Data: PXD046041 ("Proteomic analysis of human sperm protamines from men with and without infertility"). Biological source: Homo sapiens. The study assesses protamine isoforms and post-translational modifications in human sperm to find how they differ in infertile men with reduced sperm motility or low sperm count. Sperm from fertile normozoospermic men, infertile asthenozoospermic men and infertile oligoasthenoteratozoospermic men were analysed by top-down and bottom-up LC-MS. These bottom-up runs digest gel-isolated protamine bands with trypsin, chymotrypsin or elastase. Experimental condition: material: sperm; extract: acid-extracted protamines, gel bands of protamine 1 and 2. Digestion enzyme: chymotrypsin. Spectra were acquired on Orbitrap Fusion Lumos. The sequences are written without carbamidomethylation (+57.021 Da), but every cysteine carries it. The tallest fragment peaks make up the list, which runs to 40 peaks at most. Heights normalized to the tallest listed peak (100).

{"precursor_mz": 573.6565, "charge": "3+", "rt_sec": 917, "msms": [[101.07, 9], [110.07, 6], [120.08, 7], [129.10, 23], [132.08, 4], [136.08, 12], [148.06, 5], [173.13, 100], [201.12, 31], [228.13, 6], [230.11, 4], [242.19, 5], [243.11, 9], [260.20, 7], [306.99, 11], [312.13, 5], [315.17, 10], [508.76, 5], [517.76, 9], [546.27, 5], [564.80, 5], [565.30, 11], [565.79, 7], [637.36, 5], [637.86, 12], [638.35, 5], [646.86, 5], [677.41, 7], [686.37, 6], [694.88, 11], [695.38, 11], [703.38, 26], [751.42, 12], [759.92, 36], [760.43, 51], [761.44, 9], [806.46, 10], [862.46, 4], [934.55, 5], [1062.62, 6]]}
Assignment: TVINQTQKENLRKF [0.90]
Mods: none; Elemental formula: C75H127N23O23; Precursor mass error: +0.1 ppm; Bonds covered: 6 of 13; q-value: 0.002; Protein match: Large ribosomal subunit protein uL29 (RPL35, P42766); Position in protein: 59-72; Species: Homo sapiens; Neutral mass: 1717.948 Da
Annotation: Q immonium = 101.07; F immonium = 120.08; a2 = 173.13; b2 = 201.12; int(IN) = 228.13; int(QT) = 230.11; int(NQ) = 243.11; y10-H2O++ = 637.36; y10-NH3++ = 637.86; y5 = 677.41; y11-NH3++ = 694.88; y11-NH3++ M+1 = 695.38; y11++ = 703.38; y12-NH3++ = 751.42; y12++ = 759.92; y12++ M+1 = 760.43; y6 = 806.46; y7 = 934.55; y8 = 1062.62